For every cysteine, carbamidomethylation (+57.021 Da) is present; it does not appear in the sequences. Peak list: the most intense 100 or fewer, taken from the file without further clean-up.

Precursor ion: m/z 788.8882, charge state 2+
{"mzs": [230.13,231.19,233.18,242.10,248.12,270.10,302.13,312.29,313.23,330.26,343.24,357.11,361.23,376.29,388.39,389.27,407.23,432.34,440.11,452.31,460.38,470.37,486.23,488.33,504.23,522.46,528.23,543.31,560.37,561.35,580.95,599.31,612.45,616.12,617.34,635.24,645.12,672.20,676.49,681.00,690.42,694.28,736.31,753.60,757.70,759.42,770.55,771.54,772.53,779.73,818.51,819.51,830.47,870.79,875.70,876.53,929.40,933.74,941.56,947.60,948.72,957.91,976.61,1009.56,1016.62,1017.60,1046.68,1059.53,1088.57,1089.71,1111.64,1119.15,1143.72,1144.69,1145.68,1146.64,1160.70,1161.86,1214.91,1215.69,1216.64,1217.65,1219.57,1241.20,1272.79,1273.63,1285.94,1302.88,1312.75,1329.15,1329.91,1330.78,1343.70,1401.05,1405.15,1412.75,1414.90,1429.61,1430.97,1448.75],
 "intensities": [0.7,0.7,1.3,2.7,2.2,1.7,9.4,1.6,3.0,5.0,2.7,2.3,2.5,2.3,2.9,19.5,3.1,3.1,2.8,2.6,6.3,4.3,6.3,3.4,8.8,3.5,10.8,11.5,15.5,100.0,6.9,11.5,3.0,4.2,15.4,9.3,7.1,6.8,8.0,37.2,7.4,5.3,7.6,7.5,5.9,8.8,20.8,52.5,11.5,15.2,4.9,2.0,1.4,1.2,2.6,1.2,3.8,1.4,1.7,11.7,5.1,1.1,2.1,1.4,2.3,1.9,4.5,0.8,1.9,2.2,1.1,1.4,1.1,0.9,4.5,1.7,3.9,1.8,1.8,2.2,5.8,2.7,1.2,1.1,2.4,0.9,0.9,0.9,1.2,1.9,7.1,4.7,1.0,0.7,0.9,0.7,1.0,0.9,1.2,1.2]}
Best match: TDAENVEKEEAITK (confidence 0.99)
Modified residues: none | Elemental formula: C65H109N17O28 | Calculated monoisotopic mass: 1575.7628 Da | Precursor error: -0.6 ppm | Explained intensity: 45% | Backbone bonds with an ion: 10 of 13 | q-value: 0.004 | Species: Staphylococcus aureus | Neutral mass: 1575.762 Da | Termini: one end was not made by the enzyme | Order not shown by the fragments: T1-D2, A3-E4, T13-K14
Peak annotations:
ion	m/z
y5	561.35
y12(2+)	681.00
a4	389.27
parent-H2O(2+)	779.73
y8	947.60
y5-H2O	543.31
b7	759.42
y6	690.42
y10(2+)	580.95
b11	1216.64
y8+i	948.72
y7	818.51
y9	1046.68
b10	1145.68
y10	1160.70
y4	432.34
b6-H2O	612.45
b11+i	1217.65
y3-H2O	343.24
y3	361.23
y11-NH3	1272.79
b9	1016.62
y2	248.12
y7+i	819.51
b9+i	1017.60
y10+i	1161.86
b10+i	1146.64
y11-NH3+i	1273.63

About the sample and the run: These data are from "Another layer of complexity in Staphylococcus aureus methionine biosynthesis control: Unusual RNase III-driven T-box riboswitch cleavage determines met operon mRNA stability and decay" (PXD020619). In terms of species, the sample is from Staphylococcus aureus subsp. aureus str. Newman. Recorded for this sample: strain: Newman; material: cells; medium: chemically defined medium without methionine; treatment: methionine addition after methionine deprivation; dose: 10 mM methionine. Protease used: trypsin. The fragment scans are low resolution (about ±0.5 m/z).